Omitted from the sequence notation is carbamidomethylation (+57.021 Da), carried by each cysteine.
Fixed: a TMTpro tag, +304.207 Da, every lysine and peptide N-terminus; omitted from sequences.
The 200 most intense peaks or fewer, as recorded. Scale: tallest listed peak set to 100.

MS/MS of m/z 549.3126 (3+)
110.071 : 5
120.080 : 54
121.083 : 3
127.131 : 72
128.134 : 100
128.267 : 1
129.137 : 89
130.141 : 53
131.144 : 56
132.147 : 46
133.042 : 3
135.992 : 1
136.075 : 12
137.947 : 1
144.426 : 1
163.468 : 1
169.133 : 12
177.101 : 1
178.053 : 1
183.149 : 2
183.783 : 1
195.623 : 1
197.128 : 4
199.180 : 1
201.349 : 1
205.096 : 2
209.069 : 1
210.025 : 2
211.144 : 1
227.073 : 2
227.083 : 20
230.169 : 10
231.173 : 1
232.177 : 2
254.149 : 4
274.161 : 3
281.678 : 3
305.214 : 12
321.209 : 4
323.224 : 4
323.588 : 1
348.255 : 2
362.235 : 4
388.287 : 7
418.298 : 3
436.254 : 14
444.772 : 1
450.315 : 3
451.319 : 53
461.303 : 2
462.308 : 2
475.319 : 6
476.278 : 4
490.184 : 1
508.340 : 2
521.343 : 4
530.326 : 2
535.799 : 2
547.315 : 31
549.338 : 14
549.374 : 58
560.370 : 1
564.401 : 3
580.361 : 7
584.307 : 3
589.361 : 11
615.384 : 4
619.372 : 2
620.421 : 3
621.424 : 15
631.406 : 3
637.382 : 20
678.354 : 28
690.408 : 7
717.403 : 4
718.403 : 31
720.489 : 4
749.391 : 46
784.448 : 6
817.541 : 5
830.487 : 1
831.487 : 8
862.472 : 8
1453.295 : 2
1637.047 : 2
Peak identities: 120.080 is Imm-F | 121.083 is Imm-F iso1 | 127.131 is tag reporter | 128.134 is tag reporter | 129.137 is tag reporter | 130.141 is tag reporter | 131.144 is tag reporter | 132.147 is tag reporter | 177.101 is int. FG-28 | 205.096 is int. FG | 281.678 is y2-18^2 | 305.214 is cleaved tag | 451.319 is y1 | 476.278 is b2 | 547.315 is b3 | 580.361 is y2 | 619.372 is y3-18 | 637.382 is y3 | 678.354 is b4 | 749.391 is b5 | 784.448 is y4 | 862.472 is b6
Top candidate: NGAMALFGEK (confidence 0.98)
PTMs: only the fixed ones; Calculated monoisotopic mass: 1644.9155 Da; Cleavages seen: 8 of 9; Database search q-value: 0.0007; Measured neutral mass: 1644.916 Da; Stretches of unproven order: N1-G2

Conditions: Protease for the digest: trypsin. The measurements were made on Orbitrap Exploris 480. The peak lists were processed by MaxQuant, which moves fragments of known charge to their 1+ m/z.